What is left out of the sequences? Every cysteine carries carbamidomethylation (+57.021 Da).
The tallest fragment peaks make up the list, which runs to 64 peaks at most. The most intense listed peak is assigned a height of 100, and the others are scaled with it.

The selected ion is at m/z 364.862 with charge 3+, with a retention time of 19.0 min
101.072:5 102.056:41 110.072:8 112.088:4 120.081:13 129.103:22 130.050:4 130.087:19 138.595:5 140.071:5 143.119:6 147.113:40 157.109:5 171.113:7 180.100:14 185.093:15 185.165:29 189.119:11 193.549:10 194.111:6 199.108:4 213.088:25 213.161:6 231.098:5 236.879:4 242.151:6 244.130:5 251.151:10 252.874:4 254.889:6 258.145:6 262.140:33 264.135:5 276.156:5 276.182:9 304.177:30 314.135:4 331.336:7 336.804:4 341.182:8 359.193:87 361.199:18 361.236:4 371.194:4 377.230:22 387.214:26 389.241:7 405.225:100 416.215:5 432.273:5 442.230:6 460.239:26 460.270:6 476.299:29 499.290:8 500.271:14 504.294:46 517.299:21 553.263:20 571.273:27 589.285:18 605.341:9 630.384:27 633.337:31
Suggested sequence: RFTVETPDK, near certain
Modifications: none | Share of listed intensity explained: 72% | Cleavages seen: 7 of 8
Peak identities: Imm-E (102.056), Imm-R-NH3 (112.088), Imm-F (120.081), y1-H2O (129.103), y1-NH3 (130.087), y1 (147.113), int TP-CO (171.113), y3^2+ (180.100), int PD-CO (185.093), b3-H2O^2+ (194.111), int TP (199.108), int PD (213.088), int ET (231.098), y2-H2O (244.130), y2 (262.140), a2 (276.182), b2 (304.177), int TPD (314.135), y3-H2O (341.182), y3 (359.193), a3 (377.230), b3-H2O (387.214), b3 (405.225), y4-H2O (442.230), y4 (460.239), a4 (476.299), b4 (504.294), y5-H2O (571.273), y5 (589.285), a5 (605.341), b5 (633.337)

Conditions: The sample originates from Homo sapiens. Sample conditions: material: blood plasma. enzyme=trypsin. The data were collected using HCD fragmentation.